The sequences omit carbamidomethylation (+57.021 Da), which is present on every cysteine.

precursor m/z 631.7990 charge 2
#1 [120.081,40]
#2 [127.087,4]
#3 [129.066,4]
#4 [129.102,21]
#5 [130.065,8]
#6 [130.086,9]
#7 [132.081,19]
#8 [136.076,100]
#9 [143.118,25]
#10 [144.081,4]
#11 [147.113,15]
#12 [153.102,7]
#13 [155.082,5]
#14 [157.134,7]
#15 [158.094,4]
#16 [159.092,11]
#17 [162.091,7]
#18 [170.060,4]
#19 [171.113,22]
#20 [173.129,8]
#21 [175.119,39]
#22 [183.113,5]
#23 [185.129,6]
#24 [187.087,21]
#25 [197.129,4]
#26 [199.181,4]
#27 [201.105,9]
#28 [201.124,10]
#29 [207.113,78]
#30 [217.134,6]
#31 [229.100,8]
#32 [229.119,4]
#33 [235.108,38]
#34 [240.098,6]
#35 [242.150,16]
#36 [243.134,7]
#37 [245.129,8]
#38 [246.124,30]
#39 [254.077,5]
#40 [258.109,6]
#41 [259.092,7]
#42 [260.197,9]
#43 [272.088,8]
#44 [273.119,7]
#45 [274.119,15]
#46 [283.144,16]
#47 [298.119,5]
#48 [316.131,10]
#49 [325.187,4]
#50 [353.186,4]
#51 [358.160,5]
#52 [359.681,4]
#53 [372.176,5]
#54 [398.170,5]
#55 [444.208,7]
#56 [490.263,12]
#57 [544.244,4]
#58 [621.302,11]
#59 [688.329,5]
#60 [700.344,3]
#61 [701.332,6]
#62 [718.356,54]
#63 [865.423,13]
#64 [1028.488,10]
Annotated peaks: 120.081 imm(F); 136.076 imm(Y); 158.094 y1-NH3; 173.129 int SI-CO; 175.119 y1; 183.113 int SI-H2O; 201.105 int PM-CO; 201.124 int SI; 207.113 a2; 217.134 int FP-CO; 229.100 int PM; 229.119 int ID; 235.108 b2; 245.129 int FP; 273.119 y2-NH3; 316.131 int PMS; 359.681 y6^2; 398.170 b3; 490.263 y4; 544.244 int PMSID; 621.302 y5; 700.344 y6-H2O; 701.332 y6-NH3; 718.356 y6; 865.423 y7; 1028.488 y8
Best match: SFYFPMSIDR - secure, 99%
Modifications: none
Chemical formula: C59H83N13O16S
Error: +2.6 ppm
Explained intensity: 57%
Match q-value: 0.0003
Residues whose order the peaks leave open: S1-F2, S7-D9

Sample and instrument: The digesting enzyme was trypsin. Data were collected with HCD fragmentation on Q Exactive.